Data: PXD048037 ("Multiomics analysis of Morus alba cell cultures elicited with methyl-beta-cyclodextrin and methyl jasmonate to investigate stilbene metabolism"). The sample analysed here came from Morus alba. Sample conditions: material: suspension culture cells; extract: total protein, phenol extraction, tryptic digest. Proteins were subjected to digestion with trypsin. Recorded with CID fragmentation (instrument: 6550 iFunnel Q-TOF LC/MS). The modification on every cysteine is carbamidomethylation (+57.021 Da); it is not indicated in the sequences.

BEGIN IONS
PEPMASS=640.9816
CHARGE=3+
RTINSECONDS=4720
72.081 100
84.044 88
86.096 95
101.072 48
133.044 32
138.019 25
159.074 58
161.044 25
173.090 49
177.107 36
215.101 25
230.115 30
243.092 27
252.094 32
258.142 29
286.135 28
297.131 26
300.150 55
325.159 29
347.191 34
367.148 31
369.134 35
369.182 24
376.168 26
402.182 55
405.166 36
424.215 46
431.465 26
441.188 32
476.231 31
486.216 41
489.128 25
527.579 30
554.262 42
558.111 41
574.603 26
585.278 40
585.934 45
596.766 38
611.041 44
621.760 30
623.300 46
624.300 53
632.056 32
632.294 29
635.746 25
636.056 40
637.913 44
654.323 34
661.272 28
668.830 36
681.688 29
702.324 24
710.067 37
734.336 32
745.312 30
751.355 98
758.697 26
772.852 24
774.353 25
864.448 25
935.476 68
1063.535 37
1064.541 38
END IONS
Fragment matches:
347.19,y3
476.23,y4
623.30,y5
751.36,y6
864.45,y7
935.48,y8
1063.54,y9
668.83,y11(2+)
286.14,b3
486.22,b5
585.28,b6
745.31,b7
734.34,y6-NH3
424.22,y7-NH3(2+)
159.07,a2
258.14,a3
72.08,imm. V
84.04,imm. E-H2O
86.10,imm. L/I
133.04,imm. C(cam)
1064.54,y9 iso1
Call: ADVAEVCIQALQFEEAK, 99%
Mods: only the fixed ones
Elemental formula: C83H133N21O29S
Precursor mass error: -3.6 ppm
Explained intensity: 42%
Bonds covered: 11 of 16
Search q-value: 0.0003
Source protein: NAD(P)-binding domain-containing protein (L484_021269, W9SIH0)
Residues: 276-292
Measured neutral mass: 1919.923 Da